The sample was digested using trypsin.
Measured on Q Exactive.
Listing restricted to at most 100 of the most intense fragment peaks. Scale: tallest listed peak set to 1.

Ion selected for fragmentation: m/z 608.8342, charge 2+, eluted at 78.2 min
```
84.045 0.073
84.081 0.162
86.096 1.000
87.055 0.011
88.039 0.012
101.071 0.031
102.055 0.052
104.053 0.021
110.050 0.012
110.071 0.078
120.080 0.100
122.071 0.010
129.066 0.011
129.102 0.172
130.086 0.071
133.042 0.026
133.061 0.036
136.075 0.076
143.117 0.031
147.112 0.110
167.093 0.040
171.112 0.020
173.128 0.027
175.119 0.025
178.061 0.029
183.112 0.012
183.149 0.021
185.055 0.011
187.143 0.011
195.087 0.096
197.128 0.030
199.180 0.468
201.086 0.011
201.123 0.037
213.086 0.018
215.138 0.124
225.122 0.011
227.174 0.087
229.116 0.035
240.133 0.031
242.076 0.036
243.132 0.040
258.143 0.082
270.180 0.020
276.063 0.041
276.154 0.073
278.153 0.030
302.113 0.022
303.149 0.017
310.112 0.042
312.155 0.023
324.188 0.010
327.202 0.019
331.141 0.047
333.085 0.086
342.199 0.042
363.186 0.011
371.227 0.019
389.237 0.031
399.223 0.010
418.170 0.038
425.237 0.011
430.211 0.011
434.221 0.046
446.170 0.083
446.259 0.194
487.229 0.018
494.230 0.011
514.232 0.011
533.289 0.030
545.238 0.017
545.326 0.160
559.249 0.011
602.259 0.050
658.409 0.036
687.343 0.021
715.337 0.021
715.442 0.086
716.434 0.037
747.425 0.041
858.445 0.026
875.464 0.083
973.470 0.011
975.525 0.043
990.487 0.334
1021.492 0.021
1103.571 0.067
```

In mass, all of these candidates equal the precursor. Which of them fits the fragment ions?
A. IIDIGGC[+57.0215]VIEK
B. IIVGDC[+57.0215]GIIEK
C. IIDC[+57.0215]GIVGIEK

C
How many b and y ions match? 8 for A, 7 for B and 12 for C.

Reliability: firm
Ions assigned: 84.045 (imm. E-H2O), 84.081 (imm. K-NH3), 86.096 (imm. L/I), 88.039 (imm. D), 102.055 (imm. E), 129.102 (y1-H2O), 130.086 (y1-NH3), 133.042 (imm. C(cam)), 143.117 (int GI-CO), 147.112 (y1), 171.112 (int GI), 199.180 (a2), 201.123 (int ID-CO), 215.138 (int IE-CO), 225.122 (int IE-H2O), 227.174 (b2), 229.116 (int ID), 243.132 (int IE), 258.143 (y2-H2O), 270.180 (int GIV), 276.063 (int DC[+57.0215]), 276.154 (y2), 324.188 (b3-H2O), 327.202 (int GIVG), 331.141 (int C[+57.0215]GI), 333.085 (int DC[+57.0215]G), 342.199 (b3), 371.227 (y3-H2O), 389.237 (y3), 399.223 (int VGIE), 430.211 (int C[+57.0215]GIV), 446.170 (int IDC[+57.0215]G), 446.259 (y4), 487.229 (y9-NH3^2), 545.326 (y5), 559.249 (b5), 658.409 (y6), 875.464 (y8), 973.470 (y9-NH3), 990.487 (y9), 1103.571 (y10)